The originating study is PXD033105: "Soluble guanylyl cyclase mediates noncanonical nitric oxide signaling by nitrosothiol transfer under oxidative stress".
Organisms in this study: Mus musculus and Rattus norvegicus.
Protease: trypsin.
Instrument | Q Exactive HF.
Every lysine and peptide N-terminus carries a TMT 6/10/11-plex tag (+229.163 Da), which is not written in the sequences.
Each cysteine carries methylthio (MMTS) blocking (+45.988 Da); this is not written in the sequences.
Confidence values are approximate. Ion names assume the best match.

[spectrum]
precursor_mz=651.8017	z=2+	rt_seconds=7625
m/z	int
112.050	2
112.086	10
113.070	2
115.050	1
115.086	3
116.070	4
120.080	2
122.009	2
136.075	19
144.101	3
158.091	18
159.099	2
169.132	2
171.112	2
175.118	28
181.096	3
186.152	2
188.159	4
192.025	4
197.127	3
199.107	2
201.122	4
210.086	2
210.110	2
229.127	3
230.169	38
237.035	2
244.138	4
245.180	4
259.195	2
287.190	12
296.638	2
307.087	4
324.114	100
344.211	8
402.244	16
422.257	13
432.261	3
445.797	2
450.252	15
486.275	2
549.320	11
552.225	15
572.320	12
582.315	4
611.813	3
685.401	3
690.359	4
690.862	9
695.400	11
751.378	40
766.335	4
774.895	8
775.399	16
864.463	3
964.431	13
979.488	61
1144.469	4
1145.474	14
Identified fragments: y(1) +R = 175.118; y(2) +C = 324.114; y(4) +ID = 552.225; b(1) +G = 287.190; b(2) +Y = 450.252; b(3) +V = 549.320; b(5) +SD = 751.378; b(6) +I = 864.463; b(7) +D = 979.488; y(1)-NH3 = 158.091; y(2)-NH3 = 307.087; a(1) = 259.195; a(2) = 422.257; imm(R-NH3) = 112.086; imm(Y) = 136.075; intact tag = 230.169
Putative peptide: GYVSDIDCR
Conf.: 0.99
Lower-ranked matches: none found
Modifications: only the fixed ones
Explained intensity: 66%
Backbone bonds with an ion: 7 of 8
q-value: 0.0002
Precursor neutral mass: 1301.589 Da
Residues whose order the peaks leave open: S4-D5